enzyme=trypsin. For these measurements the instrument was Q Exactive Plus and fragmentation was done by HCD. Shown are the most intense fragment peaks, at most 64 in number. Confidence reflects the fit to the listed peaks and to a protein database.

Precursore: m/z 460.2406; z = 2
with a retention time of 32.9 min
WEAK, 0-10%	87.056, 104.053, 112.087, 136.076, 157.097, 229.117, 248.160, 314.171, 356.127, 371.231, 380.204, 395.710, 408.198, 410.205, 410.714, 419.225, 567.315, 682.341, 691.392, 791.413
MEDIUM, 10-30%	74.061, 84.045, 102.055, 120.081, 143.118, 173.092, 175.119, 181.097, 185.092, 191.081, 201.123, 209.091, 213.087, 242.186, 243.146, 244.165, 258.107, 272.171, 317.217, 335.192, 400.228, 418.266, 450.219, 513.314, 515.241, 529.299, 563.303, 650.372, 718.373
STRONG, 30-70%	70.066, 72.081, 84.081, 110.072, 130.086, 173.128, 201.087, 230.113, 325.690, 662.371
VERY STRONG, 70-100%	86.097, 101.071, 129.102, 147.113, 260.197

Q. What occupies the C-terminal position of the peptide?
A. K (lysine).

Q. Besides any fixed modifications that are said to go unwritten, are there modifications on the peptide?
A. Yes. The peptide carries the following: carbamidomethylation on the N-terminus.

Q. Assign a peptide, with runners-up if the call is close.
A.
#1 [+57.0215]-AEVLDSTK 85%

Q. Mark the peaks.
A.
mz,ion
147.113,y1 +K
248.160,y2 +T
335.192,y3 +S
450.219,y4 +D
563.303,y5 +L
662.371,y6 +V
791.413,y7 +E
258.107,b2 +[+57.0215]-AE
129.102,y1-H2O
130.086,y1-NH3
101.071,a1
230.113,a2
72.081,imm(V)
74.061,imm(T)
84.045,imm(E-H2O)
84.081,imm(K-NH3)
86.097,imm(L/I)
102.055,imm(E)

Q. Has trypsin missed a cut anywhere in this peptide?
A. Missed sites: 0.

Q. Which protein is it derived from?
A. Cytochrome b-c1 complex subunit Rieske, mitochondrial (Uqcrfs1, Q9CR68), residues 94 to 101.

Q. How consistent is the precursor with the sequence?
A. Calculation gives m/z 460.2402, hence an error of +0.9 ppm.